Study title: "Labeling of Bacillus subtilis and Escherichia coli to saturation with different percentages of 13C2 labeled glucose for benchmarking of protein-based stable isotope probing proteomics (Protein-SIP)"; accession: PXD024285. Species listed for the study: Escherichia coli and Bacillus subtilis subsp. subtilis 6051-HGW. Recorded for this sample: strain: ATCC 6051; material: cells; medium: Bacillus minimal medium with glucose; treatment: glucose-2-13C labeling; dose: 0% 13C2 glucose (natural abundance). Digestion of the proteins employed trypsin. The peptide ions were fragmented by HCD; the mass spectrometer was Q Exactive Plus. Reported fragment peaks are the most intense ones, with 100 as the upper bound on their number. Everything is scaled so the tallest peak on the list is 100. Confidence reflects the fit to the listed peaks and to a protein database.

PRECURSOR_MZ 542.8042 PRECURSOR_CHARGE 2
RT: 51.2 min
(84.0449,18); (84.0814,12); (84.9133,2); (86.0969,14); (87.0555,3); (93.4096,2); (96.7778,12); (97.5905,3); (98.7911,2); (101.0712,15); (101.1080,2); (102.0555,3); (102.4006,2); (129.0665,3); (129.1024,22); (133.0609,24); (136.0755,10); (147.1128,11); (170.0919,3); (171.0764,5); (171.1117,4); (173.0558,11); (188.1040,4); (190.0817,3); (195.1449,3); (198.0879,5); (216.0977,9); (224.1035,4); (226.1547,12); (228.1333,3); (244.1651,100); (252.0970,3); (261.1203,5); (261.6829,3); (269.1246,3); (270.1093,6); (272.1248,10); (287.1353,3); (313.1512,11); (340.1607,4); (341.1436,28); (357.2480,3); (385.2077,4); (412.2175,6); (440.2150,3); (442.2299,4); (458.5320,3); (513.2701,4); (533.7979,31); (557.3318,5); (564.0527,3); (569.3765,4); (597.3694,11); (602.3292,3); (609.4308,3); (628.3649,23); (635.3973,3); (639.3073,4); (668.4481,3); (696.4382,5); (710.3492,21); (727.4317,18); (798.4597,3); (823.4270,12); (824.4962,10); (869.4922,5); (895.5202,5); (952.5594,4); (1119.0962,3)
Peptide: QSAAVAEAIPK
Confidence: 99%
Mods: none | Monoisotopic mass: 1083.5924 Da | Mass error: +1.3 ppm | Bond coverage: 8 of 10 | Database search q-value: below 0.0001 | Precursor neutral mass: 1083.594 Da | Residues whose order the peaks leave open: Q1-S2, E7-A8
Matched peaks: y1 at 147.1128 | y2 at 244.1651 | y3 at 357.2480 | y5 at 557.3318 | y6 at 628.3649 | y7 at 727.4317 | y8 at 798.4597 | b2 at 216.0977 | b3 at 287.1353 | y1-H2O at 129.1024 | y2-H2O at 226.1547 | b2-H2O at 198.0879 | b3-H2O at 269.1246 | b3-NH3 at 270.1093 | b4-H2O at 340.1607 | b4-NH3 at 341.1436 | b5-NH3 at 440.2150 | b7-H2O at 639.3073 | b8-H2O at 710.3492 | b9-H2O at 823.4270 | a1 at 101.0712 | a2 at 188.1040 | prec-H2O²⁺ at 533.7979 | internal AV at 171.1117 | internal AEA at 272.1248 | internal AEAI at 385.2077 | immonium E-H2O at 84.0449 | immonium K-NH3 at 84.0814 | immonium L/I at 86.0969 | immonium K at 101.1080 | immonium E at 102.0555